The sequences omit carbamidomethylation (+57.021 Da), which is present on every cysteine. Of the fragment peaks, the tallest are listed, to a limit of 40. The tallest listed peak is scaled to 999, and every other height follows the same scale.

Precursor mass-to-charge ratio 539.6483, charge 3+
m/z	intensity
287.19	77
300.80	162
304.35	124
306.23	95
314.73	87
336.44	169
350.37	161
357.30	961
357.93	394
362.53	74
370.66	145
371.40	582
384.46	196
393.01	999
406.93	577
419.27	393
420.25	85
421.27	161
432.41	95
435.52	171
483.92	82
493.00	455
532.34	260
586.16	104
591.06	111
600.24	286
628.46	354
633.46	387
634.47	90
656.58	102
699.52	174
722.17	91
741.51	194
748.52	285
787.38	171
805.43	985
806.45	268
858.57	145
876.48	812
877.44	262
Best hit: FRKPVIAGDTLIMR (99%)
Modifications: none
Calculated monoisotopic mass: 1615.9232 Da
Bond coverage: 10 of 13
Annotation:
b2-NH3: 287.19
b2: 304.35
y2: 306.23
b5++: 314.73
b6++: 371.40
b7++: 406.93
y3: 419.27
y3 M+1: 420.25
b8++: 435.52
b9-H2O++: 483.92
b9++: 493.00
y4: 532.34
b11-H2O++: 591.06
b5: 628.46
y5: 633.46
y5 M+1: 634.47
b12++: 656.58
b13++: 722.17
b6: 741.51
y6: 748.52
y7: 805.43
y7 M+1: 806.45
y8: 876.48
y8 M+1: 877.44

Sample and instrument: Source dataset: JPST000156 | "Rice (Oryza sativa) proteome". This sample is of Oryza sativa origin. Experimental condition: material: undifferentiated cultured cells; extract: tryptic digest. Enzyme used for proteolysis: trypsin. The mass spectrometer was LTQ Orbitrap. Expect fragment mass errors of up to 0.5 m/z.